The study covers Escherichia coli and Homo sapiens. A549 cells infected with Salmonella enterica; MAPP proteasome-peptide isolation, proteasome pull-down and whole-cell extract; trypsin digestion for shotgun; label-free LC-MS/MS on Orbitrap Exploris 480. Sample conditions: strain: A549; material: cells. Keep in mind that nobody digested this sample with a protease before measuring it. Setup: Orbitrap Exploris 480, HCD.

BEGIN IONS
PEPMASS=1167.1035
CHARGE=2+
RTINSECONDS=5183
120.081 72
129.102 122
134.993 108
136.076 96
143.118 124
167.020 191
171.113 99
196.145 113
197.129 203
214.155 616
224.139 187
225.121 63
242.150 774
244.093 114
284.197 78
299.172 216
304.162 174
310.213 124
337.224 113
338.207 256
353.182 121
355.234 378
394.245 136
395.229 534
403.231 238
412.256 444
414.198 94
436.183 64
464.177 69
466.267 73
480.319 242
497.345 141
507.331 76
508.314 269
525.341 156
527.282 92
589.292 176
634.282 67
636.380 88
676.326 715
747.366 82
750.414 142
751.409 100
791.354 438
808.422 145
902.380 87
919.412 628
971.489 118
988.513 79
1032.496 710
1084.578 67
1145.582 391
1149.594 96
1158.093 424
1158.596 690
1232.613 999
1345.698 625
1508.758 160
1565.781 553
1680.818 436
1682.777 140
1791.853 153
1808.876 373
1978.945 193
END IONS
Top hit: QLIGIQDGYLSLLQDSGEVRE
How sure: 99%
PTMs: none
Elemental formula: C101H165N27O36
Mass error: +0.6 ppm
Bonds covered: 17 of 20
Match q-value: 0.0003
Species: Homo sapiens
What each peak is:
* 304.16 = y2
* 403.23 = y3
* 589.29 = y5
* 676.33 = y6
* 791.35 = y7
* 919.41 = y8
* 1032.50 = y9
* 1145.58 = y10
* 1232.61 = y11
* 1345.70 = y12
* 1508.76 = y13
* 1565.78 = y14
* 1680.82 = y15
* 1808.88 = y16
* 242.15 = b2
* 355.23 = b3
* 412.26 = b4
* 525.34 = b5
* 988.51 = b9
* 902.38 = y8-NH3
* 1791.85 = y16-NH3
* 224.14 = b2-H2O
* 225.12 = b2-NH3
* 337.22 = b3-H2O
* 338.21 = b3-NH3
* 394.25 = b4-H2O
* 395.23 = b4-NH3
* 507.33 = b5-H2O
* 508.31 = b5-NH3
* 750.41 = b7-H2O
* 808.42 = b8-NH3
* 971.49 = b9-NH3
* 1084.58 = b10-NH3
* 214.16 = a2
* 497.35 = a5
* 1158.09 = p-H2O^2+
* 1158.60 = p-NH3^2+
* 143.12 = int(IG-CO)
* 171.11 = int(IG)
* 244.09 = int(QD)
* 284.20 = int(LIG)
* 299.17 = int(GIQ)
* 414.20 = int(GIQD)
* 464.18 = int(QDGY)
* 136.08 = immonium Y